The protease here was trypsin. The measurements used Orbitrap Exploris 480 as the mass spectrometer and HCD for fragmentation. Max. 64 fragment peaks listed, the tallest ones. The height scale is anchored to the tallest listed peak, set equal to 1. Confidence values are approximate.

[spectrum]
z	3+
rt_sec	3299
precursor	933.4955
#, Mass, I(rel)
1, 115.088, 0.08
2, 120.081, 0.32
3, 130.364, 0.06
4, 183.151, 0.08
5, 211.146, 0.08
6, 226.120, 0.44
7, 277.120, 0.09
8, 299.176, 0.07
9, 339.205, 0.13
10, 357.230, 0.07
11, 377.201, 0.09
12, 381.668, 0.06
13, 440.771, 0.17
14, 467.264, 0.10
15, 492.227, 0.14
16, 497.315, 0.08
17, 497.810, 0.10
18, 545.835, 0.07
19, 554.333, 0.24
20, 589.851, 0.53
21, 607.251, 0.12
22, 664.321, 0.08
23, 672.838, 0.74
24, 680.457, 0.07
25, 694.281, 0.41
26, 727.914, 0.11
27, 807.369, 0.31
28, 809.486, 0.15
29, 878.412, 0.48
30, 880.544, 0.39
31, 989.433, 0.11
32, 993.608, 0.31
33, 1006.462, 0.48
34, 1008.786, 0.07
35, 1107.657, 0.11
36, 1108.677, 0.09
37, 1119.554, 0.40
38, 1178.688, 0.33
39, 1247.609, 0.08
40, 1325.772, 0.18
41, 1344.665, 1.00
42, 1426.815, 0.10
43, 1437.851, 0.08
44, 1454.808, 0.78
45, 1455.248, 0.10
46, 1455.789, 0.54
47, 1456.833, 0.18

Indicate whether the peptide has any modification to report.
No reportable modification.

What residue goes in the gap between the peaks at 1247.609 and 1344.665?
For a gap of 97.056, the match is proline (P), with residue mass 97.053.

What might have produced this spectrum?
SLRPLIEAINAFEPQIQALSDDAMR
ID confidence: 0.99

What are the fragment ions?
| m/z | ion |
|---|---|
| 377.201 | y_3 |
| 492.227 | y_4 |
| 607.251 | y_5 |
| 694.281 | y_6 |
| 807.369 | y_7 |
| 878.412 | y_8 |
| 1006.462 | y_9 |
| 1119.554 | y_10 |
| 1247.609 | y_11 |
| 1344.665 | y_12 |
| 672.838 | y_12++ |
| 357.230 | b_3 |
| 680.457 | b_6 |
| 809.486 | b_7 |
| 880.544 | b_8 |
| 440.771 | b_8++ |
| 993.608 | b_9 |
| 497.315 | b_9++ |
| 1107.657 | b_10 |
| 554.333 | b_10++ |
| 1178.688 | b_11 |
| 589.851 | b_11++ |
| 1325.772 | b_12 |
| 1454.808 | b_13 |
| 727.914 | b_13++ |
| 989.433 | y_9-NH3 |
| 664.321 | y_12-NH3++ |
| 1426.815 | a_13 |
| 183.151 | int PL-CO |
| 211.146 | int PL |
| 226.120 | int PQ |
| 277.120 | int FE |
| 299.176 | int AIN |
| 339.205 | int PQI |
| 467.264 | int PQIQ |
| 120.081 | immonium F |

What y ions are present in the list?
y3, y4, y5, y6, y7, y8, y9, y10, y11 and y12.

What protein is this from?
Protein translocase subunit SecA (secA, A0A4P6HRF0, Solidesulfovibrio carbinolicus), residues 20 to 44.

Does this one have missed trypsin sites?
None were missed.